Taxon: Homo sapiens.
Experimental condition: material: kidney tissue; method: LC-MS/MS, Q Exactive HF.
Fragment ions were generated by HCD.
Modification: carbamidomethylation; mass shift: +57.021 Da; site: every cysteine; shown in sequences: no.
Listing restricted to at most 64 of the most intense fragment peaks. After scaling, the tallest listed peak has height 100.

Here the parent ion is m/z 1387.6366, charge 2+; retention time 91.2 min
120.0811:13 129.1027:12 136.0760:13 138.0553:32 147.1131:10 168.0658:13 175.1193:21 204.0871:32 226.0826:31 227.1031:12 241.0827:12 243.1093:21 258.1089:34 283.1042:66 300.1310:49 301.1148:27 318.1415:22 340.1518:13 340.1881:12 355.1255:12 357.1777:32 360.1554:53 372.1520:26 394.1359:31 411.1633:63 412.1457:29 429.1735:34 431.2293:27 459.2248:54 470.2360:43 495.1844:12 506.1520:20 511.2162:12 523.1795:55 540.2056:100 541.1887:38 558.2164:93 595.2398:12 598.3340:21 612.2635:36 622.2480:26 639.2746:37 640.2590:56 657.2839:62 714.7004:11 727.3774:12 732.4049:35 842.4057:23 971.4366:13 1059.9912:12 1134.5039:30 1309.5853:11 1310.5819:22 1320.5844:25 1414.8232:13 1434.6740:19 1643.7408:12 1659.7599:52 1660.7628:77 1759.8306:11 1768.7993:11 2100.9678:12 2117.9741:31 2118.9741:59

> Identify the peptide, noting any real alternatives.
1. EGNQEVPFDVPELWYEDEKHSLN | 99%

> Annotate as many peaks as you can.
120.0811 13 imm F
129.1027 12 ?
136.0760 13 imm Y
138.0553 32 ?
147.1131 10 ?
168.0658 13 ?
175.1193 21 ?
204.0871 32 ?
226.0826 31 ?
227.1031 12 int PE
241.0827 12 ?
243.1093 21 int NQ
258.1089 34 int QE
283.1042 66 b3-H2O
300.1310 49 int GNQ
301.1148 27 b3
318.1415 22 ?
340.1518 13 ?
340.1881 12 int PEL
355.1255 12 ?
357.1777 32 int QEV
360.1554 53 int PFD
372.1520 26 int NQE
394.1359 31 ?
411.1633 63 b4-H2O
412.1457 29 b4-NH3
429.1735 34 b4
431.2293 27 ?
459.2248 54 int VPFD
470.2360 43 y4
495.1844 12 ?
506.1520 20 ?
511.2162 12 ?
523.1795 55 ?
540.2056 100 b5-H2O
541.1887 38 b5-NH3
558.2164 93 b5
595.2398 12 ?
598.3340 21 y5
612.2635 36 ?
622.2480 26 ?
639.2746 37 b6-H2O
640.2590 56 b6-NH3
657.2839 62 b6
714.7004 11 ?
727.3774 12 y6
732.4049 35 ?
842.4057 23 y7
971.4366 13 y8
1059.9912 12 ?
1134.5039 30 y9
1309.5853 11 ?
1310.5819 22 ?
1320.5844 25 y10
1414.8232 13 ?
1434.6740 19 ?
1643.7408 12 ?
1659.7599 52 y13
1660.7628 77 y13 isotope
1759.8306 11 ?
1768.7993 11 ?
2100.9678 12 y17-NH3
2117.9741 31 y17
2118.9741 59 y17 isotope

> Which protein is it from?
Leucine-rich PPR motif-containing protein, mitochondrial (LRPPRC, P42704), residues 1002 to 1024.